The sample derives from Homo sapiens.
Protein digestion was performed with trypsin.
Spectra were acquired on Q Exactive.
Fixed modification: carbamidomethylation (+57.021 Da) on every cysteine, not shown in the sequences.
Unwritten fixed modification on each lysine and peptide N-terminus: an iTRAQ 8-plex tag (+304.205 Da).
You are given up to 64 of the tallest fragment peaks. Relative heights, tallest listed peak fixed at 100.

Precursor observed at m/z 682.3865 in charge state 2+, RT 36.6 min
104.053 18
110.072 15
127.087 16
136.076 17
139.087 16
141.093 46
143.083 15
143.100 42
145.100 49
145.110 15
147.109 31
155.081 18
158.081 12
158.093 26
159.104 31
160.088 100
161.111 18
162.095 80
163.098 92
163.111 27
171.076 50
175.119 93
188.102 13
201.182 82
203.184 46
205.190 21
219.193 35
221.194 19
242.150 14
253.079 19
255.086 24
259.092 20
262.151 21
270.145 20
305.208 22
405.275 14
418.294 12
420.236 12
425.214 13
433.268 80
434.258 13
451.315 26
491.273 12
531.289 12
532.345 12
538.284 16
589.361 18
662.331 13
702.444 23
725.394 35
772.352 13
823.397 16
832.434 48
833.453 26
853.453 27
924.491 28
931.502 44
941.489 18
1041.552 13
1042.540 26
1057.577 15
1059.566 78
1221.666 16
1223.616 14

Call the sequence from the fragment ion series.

Given a precursor m/z of 682.3865 and a charge of 2+, the neutral mass equals 1362.758 Da.

From a start of water plus a proton (19.018), the y ions read from the C-terminal end:
y1 175.119: +156.101 = R
y? 531.289: +356.170 = unidentified residues
y? 662.331: +131.042 = M
y? 832.434: +170.103 = a gap that could be A + V, or G + L/I
y? 931.502: +99.068 = V
Delta mass, final y ion to intact peptide (MH+): 432.26 = Q with the terminal +304.21

b series, reading in from the N-terminus, initial value a proton (1.007):
b1 433.268: +432.261 = Q with the terminal +304.21
b2 532.345: +99.077 = V
b3 589.361: +57.016 = G
b4 702.444: +113.083 = L/I

Partial sequence: QVGLM(356.170 Da)R. Any L could be I.

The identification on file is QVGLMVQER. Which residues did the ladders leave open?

VQE accounts for the 356.170 gap (calc. 356.170).
Calculated mass 1362.760 Da; observed 1362.758 Da.

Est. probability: 99%
Assigned peaks:
175.119,y1
433.268,b1
832.434,y7
931.502,y8
158.093,y1-NH3
702.444,b4
589.361,b3
104.053,M immonium
405.275,a1
662.331,y5
532.345,b2
531.289,y4